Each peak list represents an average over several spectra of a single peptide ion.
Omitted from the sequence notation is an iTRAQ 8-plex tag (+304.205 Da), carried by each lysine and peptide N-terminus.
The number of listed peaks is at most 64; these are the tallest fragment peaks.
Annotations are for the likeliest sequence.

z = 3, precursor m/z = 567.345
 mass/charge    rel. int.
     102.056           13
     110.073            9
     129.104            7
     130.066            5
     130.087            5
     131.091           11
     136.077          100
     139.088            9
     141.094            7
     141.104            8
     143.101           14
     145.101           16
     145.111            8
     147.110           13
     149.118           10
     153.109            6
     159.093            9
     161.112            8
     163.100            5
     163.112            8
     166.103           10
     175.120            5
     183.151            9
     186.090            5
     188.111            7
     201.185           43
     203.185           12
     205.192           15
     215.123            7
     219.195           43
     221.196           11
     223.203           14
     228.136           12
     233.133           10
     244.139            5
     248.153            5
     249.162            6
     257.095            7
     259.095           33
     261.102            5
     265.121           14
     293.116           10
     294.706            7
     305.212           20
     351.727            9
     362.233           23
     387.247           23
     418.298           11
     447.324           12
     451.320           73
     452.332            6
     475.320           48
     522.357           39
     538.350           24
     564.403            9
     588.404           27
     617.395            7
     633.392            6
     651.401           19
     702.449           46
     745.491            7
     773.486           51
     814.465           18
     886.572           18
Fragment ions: 102.06 -> immonium E, 136.08 -> immonium Y, 186.09 -> internal NA, 228.14 -> internal LN, 265.12 -> internal YE-CO, 293.12 -> internal YE, 305.21 -> tag ion, 362.23 -> b1, 447.32 -> a2, 451.32 -> y1, 475.32 -> b2, 522.36 -> y2, 588.40 -> b3, 633.39 -> y3-H2O, 651.40 -> y3, 702.45 -> b4, 745.49 -> a5, 773.49 -> b5, 814.47 -> y4, 886.57 -> b6
Interpretation: GILNALYEAK
How sure: 99%
PTMs: only the fixed ones
Monoisotopic mass: 1699.0130 Da
Share of listed intensity explained: 53%
Backbone bonds with an ion: 9 of 9
From protein: CDP-diacylglycerol--serine O-phosphatidyltransferase PssA (pssA, P23830)
Location: 66-75
Protein's organism: Escherichia coli
Stretches of unproven order: none

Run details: The material is from Escherichia coli. Fragmentation type: HCD.